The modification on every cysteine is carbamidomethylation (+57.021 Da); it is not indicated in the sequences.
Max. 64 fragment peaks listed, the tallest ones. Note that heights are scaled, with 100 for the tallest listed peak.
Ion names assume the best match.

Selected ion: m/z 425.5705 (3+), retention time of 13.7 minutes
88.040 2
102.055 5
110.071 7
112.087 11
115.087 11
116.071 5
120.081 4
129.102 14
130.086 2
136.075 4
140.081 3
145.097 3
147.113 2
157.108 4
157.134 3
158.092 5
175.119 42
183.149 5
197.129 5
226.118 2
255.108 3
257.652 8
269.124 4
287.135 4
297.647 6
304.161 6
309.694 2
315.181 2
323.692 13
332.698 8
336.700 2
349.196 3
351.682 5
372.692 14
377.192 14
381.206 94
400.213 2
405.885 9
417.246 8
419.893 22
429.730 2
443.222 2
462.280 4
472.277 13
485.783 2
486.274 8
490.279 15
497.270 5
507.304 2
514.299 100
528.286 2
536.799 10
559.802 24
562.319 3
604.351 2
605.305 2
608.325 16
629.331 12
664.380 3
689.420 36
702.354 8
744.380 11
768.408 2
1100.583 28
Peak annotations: Imm-D (88.040); Imm-E (102.055); Imm-R-NH3 (112.087); Imm-Y (136.075); y1-H2O (157.108); y1-NH3 (158.092); y1 (175.119); y4++ (257.652); y2-NH3 (287.135); y2 (304.161); b5-NH3++ (315.181); b5++ (323.692); a3 (349.196); b6-NH3++ (372.692); b3 (377.192); b6++ (381.206); y3 (417.246); precursor-NH3+++ (419.893); b7++ (429.730); a4 (462.280); b8++ (486.274); b4 (490.279); y4-NH3 (497.270); y4 (514.299); y9++ (559.802); y5 (629.331); b6-NH3 (744.380); b9 (1100.583)
Best candidate: RGYIRDPIER (99%)
PTMs: none
Chemical formula: C55H91N19O16
Calculated monoisotopic mass: 1273.6891 Da
Precursor mass error: +0.4 ppm
Share of listed intensity explained: 69%
Cleavages seen: 8 of 9
Taxon: Sordaria macrospora
Order not shown by the fragments: G2-Y3

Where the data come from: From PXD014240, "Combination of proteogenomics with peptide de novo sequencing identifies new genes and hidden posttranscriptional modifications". The biological source of the sample is Sordaria macrospora. Recorded for this sample: strain: R19027 (wild type); genotype: wild type; genome: PRJNA391581; material: mycelium; time: 7 days; medium: BMM liquid medium; method: trypsin digestion, pH 8. The digestion used trypsin.